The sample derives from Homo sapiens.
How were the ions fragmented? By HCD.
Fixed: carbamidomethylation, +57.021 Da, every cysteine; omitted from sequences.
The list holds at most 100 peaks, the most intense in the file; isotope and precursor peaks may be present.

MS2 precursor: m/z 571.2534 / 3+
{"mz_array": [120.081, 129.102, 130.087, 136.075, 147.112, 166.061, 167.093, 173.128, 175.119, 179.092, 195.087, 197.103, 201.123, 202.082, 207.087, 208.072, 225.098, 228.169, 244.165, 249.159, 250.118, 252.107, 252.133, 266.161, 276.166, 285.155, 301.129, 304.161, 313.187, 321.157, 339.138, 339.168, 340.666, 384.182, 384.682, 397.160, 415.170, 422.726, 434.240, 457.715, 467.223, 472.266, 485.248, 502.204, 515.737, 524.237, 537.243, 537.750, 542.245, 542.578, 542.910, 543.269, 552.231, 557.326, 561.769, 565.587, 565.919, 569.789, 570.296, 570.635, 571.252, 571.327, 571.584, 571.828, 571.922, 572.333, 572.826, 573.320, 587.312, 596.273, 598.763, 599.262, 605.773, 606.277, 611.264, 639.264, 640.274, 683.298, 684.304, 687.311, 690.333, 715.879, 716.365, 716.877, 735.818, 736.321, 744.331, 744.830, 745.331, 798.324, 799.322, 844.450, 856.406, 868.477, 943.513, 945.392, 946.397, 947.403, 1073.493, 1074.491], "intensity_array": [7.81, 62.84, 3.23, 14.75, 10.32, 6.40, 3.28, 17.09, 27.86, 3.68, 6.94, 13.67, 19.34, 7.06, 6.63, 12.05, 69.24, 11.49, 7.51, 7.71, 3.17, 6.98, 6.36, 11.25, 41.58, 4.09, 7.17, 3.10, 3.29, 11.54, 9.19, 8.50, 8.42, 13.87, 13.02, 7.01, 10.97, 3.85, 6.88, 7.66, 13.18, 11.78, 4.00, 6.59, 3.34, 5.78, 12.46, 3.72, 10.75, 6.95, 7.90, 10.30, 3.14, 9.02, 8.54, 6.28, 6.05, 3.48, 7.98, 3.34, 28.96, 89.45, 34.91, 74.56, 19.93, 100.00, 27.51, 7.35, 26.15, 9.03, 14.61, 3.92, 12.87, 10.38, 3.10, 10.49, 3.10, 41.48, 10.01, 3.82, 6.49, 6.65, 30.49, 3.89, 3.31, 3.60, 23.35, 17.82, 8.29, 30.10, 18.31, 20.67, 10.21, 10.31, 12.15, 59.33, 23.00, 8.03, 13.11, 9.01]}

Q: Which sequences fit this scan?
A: SHNYHKFDSEYER (near certain)

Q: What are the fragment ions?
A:
b2: 225.098
y7: 945.392
y5: 683.298
p+++ isotope: 571.584
y6: 798.324
p+++: 571.252
y1: 175.119
y11++: 744.331
y7 isotope: 946.397
p+++ 2nd isotope: 571.922
y6 isotope: 799.322
y11++ isotope: 744.830
immonium Y: 136.075
b6++: 384.182
a2: 197.103
y3: 467.223
y8: 1073.493
b6++ isotope: 384.682
y9++: 605.773
y8++: 537.243
internal HK: 266.161
internal HNY: 415.170
y12+++: 542.245
b5: 639.264
y9++ isotope: 606.277
internal NYHK: 543.269
y5 isotope: 684.304
b3: 339.138
y4: 596.273
y8 isotope: 1074.491
y11++ 2nd isotope: 745.331
y7 2nd isotope: 947.403
y12+++ 2nd isotope: 542.910
immonium F: 120.081
b7++: 457.715
internal YH: 301.129
internal HN: 252.107
y12+++ isotope: 542.578
b2-H2O: 207.087
b4: 502.204
y10++: 687.311
y8++ isotope: 537.750
y11-NH3++ isotope: 736.321
y11-NH3++: 735.818
internal HNYH: 552.231
a5: 611.264
y2: 304.161